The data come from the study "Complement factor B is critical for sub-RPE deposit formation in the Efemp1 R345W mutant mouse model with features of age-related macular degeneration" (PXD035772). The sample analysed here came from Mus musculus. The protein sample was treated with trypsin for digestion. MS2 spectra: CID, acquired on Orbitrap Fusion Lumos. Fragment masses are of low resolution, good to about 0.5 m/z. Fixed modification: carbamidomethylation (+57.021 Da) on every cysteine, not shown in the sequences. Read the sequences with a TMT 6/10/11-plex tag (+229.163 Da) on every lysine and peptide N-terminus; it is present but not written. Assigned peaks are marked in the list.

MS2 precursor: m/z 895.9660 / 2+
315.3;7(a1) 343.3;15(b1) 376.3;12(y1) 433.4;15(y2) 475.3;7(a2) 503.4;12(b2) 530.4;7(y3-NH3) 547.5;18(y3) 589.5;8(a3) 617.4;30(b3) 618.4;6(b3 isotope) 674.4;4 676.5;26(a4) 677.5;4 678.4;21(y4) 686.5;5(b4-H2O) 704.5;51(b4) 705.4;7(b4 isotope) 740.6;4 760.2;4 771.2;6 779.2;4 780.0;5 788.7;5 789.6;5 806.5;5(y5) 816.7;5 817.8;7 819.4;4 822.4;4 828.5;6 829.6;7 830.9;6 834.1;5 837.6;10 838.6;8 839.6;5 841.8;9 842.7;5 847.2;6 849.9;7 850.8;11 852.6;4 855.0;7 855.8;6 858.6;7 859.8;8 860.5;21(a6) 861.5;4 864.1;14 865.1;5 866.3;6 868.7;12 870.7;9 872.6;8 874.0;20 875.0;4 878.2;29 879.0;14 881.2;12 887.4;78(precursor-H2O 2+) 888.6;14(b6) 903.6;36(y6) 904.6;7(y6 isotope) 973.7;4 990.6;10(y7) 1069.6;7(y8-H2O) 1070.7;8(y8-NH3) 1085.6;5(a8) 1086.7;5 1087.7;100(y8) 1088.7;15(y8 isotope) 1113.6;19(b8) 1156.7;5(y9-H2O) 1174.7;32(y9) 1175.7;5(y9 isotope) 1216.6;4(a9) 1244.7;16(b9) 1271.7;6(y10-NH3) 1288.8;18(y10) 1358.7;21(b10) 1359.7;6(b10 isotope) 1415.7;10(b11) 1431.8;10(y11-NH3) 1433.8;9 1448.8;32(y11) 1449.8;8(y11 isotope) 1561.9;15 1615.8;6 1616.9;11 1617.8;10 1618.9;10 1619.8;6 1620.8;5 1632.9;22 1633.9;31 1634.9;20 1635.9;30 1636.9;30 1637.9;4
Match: LCNSPSPQMNGK
Confidence in the match: 0.99
Mods: only the fixed ones; Calculated monoisotopic mass: 1789.9221 Da; Precursor error: -2.6 ppm; Intensity explained: 58%; Cleavages seen: 11 of 11; From protein: Thrombospondin-1 (Thbs1, P35441); Protein positions: 461-472; Species: Mus musculus